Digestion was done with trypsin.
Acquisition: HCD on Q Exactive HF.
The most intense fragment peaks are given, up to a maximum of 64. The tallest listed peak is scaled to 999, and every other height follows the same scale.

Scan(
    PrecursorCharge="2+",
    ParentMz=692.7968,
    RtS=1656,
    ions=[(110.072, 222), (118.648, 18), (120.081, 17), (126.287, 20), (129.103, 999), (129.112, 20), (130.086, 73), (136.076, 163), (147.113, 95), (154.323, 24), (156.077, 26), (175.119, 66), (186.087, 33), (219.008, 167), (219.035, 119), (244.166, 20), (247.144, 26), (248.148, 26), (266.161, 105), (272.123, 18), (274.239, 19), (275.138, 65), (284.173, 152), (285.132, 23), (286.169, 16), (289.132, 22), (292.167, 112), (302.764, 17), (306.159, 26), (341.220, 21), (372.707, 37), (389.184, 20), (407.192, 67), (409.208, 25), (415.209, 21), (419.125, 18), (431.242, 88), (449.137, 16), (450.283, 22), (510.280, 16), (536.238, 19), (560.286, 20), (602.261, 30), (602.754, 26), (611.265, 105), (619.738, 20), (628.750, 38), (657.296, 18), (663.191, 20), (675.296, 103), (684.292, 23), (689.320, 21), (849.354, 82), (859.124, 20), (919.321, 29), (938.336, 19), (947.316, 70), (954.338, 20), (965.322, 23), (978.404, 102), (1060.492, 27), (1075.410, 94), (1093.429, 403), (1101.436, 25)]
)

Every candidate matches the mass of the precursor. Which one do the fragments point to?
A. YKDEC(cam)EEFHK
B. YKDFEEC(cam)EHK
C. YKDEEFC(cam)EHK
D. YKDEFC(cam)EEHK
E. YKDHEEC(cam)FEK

YKDEC(cam)EEFHK, candidate A. Series b and y, matched ions: 15 for A, 9 for B, 11 for C, 11 for D and 7 for E.

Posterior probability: 99%
Identified fragments: 129.103 y1-H2O, 1093.429 y8, 110.072 imm H, 136.076 imm Y, 284.173 y2, 292.167 b2, 266.161 y2-H2O, 611.265 y9++, 978.404 y7, 147.113 y1, 1075.410 y8-H2O, 431.242 y3, 849.354 y6, 130.086 y1-NH3, 407.192 b3, 275.138 b2-NH3, 602.261 y9-H2O++, 602.754 y9-NH3++, 1101.436 b8, 684.292 precursor-NH3++, 689.320 y5, 389.184 b3-H2O, 619.738 b9++, 560.286 y4, 954.338 b7, 536.238 b4, 419.125 EC(cam)E internal, 120.081 imm F